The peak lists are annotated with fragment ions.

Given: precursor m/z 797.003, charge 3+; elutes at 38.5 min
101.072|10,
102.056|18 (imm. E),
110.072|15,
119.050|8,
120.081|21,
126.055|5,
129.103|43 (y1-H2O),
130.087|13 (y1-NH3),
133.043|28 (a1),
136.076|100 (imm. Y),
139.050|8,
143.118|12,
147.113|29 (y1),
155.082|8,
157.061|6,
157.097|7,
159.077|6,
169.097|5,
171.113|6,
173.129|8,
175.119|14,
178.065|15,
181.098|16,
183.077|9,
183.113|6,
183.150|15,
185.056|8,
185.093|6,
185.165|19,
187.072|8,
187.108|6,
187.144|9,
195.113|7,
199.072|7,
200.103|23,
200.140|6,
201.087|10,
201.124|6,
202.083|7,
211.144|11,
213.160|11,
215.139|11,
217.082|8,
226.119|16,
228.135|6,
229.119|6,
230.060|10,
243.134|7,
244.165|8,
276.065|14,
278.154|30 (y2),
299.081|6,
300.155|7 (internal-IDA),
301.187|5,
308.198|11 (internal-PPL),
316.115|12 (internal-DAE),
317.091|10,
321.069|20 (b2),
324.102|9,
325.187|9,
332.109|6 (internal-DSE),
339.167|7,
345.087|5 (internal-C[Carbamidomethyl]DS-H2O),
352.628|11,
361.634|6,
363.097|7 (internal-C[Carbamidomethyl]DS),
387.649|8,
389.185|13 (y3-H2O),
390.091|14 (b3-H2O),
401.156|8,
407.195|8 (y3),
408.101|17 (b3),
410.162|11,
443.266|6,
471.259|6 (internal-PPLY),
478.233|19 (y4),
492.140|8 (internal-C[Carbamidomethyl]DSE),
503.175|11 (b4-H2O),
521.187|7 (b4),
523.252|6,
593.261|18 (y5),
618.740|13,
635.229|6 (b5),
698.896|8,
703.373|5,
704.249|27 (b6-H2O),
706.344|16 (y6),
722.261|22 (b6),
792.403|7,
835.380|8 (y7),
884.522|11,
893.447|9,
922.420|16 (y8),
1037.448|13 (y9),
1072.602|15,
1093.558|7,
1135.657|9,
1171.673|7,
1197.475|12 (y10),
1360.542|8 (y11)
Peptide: C[Carbamidomethyl]C[Carbamidomethyl]SINSPPLYC[Carbamidomethyl]DSEIDAEMK
Estimated confidence: confident, 99%
Species: Equus caballus
Order not fixed by the main ion series: P7-L9

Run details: This one is from Equus caballus. The protease used was trypsin. Run on Q Exactive.